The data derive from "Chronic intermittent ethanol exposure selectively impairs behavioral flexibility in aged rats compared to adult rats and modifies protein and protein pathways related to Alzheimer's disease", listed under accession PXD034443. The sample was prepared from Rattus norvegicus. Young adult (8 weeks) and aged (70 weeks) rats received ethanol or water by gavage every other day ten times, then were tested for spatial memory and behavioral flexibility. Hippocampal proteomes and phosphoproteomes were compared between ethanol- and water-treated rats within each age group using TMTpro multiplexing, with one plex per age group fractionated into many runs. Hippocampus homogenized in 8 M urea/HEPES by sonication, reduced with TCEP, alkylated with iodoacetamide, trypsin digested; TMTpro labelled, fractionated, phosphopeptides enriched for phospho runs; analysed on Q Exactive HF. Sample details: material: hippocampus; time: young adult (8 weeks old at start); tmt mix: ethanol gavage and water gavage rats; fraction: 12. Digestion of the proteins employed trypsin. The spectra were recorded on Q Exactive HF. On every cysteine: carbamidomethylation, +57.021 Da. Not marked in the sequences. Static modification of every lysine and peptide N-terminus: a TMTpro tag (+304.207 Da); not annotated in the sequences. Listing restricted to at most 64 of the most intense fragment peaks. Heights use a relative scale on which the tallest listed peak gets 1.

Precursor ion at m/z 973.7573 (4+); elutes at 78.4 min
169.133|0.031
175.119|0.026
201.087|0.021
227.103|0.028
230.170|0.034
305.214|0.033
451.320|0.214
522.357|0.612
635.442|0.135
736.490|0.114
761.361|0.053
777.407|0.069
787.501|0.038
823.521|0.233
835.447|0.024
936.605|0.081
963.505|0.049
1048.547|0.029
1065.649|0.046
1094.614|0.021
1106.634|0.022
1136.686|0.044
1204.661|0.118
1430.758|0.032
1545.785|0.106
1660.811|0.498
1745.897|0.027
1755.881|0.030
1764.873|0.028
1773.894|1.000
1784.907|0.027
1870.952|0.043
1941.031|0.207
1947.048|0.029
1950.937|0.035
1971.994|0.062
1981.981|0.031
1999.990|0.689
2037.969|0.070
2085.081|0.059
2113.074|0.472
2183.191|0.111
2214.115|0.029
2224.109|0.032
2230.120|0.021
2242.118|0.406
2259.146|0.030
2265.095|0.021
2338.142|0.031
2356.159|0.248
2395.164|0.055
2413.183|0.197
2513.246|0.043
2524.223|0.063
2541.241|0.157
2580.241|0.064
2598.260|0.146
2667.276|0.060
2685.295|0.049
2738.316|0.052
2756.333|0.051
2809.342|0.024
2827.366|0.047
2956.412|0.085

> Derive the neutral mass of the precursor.
The expression (m/z − 1.00728) × 4 evaluates to 3891.000 Da.

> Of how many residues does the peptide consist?
It contains 33 residues.

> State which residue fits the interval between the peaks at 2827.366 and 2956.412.
The residue matching the gap of 129.046 is glutamate (E), residue mass 129.043.

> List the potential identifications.
TGAAGDSLARPEDDLPEIENGQGSAAEISTIAK [0.99]

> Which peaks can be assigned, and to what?
b(15) at 1773.894, b(17) at 1999.990, y(2) at 522.357, b(14) at 1660.811, b(18) at 2113.074, b(19) at 2242.118, b(20) at 2356.159, y(5) at 823.521, y(1) at 451.320, b(21) at 2413.183, b(22) at 2541.241, b(23) at 2598.260, y(3) at 635.442, b(10) at 1204.661, y(4) at 736.490, b(13) at 1545.785, b(27) at 2956.412, y(6) at 936.605, b(6) at 777.407, b(23)-H2O at 2580.241, b(22)-NH3 at 2524.223, a(17) at 1971.994, b(24)-H2O at 2667.276, a(18) at 2085.081, b(21)-H2O at 2395.164, b(25)-H2O at 2738.316, b(25) at 2756.333, b(24) at 2685.295, b(26) at 2827.366, y(7) at 1065.649, y(8) at 1136.686, a(22) at 2513.246, b(16) at 1870.952, whole tag at 305.214, b(19)-H2O at 2224.109, b(12) at 1430.758, b(17)-H2O at 1981.981, b(20)-H2O at 2338.142, b(15)-H2O at 1755.881, a(19) at 2214.115, int PE at 227.103, a(15) at 1745.897, b(26)-H2O at 2809.342, int AE at 201.087

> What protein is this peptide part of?
RCG59981 (Elfn2, A6HSL8), residues 507 to 539.